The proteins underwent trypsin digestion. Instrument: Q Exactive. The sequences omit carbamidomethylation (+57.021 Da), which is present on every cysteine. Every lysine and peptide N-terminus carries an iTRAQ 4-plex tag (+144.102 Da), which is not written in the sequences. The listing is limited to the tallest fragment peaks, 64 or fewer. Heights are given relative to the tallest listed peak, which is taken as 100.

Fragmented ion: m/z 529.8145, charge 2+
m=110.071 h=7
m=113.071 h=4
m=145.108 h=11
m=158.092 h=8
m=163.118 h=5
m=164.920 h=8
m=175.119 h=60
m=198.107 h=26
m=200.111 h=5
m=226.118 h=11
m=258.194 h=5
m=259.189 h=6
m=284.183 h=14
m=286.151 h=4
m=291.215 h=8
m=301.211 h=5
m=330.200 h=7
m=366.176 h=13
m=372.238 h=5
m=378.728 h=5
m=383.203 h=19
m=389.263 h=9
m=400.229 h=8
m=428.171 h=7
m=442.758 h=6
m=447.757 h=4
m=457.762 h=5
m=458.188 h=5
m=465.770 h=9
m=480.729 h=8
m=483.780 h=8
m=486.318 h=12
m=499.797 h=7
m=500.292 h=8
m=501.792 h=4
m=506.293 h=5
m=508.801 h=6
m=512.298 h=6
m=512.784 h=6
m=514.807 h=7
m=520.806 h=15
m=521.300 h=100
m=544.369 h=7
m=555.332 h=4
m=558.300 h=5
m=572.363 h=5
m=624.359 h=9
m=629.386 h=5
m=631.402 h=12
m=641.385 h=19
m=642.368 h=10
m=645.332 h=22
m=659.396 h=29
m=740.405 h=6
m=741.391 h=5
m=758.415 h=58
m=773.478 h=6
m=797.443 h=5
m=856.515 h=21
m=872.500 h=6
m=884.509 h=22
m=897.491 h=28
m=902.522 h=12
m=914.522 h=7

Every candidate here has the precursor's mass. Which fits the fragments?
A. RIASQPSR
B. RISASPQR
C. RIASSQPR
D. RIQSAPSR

B = RISASPQR.

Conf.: confident, 99%
Identified fragments: 521.300 precursor-NH3++, 175.119 y1+, 758.415 y7+, 659.396 b5+, 884.509 b7+, 645.332 y6+, 856.515 a7+, 641.385 b5-H2O+, 383.203 y3-NH3+, 520.806 precursor-H2O++, 631.402 a5+, 226.118 internal PQ, 145.108 cleaved tag, 642.368 b5-NH3+, 400.229 y3+, 158.092 y1-NH3+, 544.369 a4+, 330.200 b5++, 740.405 y7-H2O+, 442.758 b7++, 572.363 b4+, 301.211 b1+, 558.300 y5+, 378.728 b6++, 741.391 y7-NH3+, 555.332 b4-NH3+, 286.151 y2-NH3+